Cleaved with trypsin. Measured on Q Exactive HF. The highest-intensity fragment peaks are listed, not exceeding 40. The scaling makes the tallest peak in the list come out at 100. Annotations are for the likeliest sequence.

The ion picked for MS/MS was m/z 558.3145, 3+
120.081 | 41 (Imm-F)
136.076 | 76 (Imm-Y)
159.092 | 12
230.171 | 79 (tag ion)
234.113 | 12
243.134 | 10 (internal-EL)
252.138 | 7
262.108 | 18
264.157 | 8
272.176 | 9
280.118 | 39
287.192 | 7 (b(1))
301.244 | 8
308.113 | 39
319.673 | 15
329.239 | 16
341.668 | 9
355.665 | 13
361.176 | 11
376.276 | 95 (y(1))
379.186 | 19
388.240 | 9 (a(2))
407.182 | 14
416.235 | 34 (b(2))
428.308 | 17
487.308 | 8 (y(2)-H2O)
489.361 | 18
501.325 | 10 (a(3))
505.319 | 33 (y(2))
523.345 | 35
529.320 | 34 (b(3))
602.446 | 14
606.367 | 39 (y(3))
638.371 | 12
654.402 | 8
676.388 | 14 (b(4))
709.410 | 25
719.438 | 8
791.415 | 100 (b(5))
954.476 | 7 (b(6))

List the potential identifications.
[TMT6plex]-GELFDYLTEK[TMT6plex]
Confidence in the match: 0.99